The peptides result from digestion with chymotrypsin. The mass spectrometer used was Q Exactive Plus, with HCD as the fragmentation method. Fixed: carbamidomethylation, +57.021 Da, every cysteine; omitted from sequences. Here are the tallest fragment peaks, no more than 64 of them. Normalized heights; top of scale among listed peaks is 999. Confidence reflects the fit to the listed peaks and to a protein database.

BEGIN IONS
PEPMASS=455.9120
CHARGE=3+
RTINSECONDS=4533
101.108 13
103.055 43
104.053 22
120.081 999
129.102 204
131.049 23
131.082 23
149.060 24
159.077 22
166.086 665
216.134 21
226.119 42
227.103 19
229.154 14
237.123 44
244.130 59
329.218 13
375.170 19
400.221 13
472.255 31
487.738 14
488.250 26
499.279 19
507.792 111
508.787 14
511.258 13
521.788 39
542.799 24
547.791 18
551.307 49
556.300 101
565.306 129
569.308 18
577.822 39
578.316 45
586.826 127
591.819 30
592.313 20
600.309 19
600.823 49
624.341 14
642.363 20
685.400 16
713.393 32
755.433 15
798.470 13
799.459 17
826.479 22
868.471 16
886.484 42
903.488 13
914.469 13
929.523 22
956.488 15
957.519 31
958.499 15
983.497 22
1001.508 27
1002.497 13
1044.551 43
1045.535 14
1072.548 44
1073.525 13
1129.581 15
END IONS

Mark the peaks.
101.108	a1
104.053	imm(M)
120.081	imm(F)
131.082	internal-SA-CO
159.077	internal-SA
166.086	y1
216.134	a2
226.119	b2-H2O
227.103	b2-NH3
237.123	y2
244.130	b2
375.170	b3
472.255	b8(2+)
488.250	b4
521.788	b9(2+)
556.300	b10-H2O(2+)
565.306	b10(2+)
591.819	b11-H2O(2+)
592.313	b11-NH3(2+)
600.823	b11(2+)
868.471	b7-H2O
886.484	b7

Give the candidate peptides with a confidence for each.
{"KDMLLERGVSAF": 0.99}

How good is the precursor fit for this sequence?
The deviation from the calculated m/z of 455.9114 is +1.4 ppm.

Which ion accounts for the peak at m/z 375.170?
At m/z 375.170 the ion is b3, which denotes the first 3 residues (KDM), charge 1+.

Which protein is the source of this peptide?
Transcription elongation regulator 1 (TCERG1, O14776), residues 667 to 678.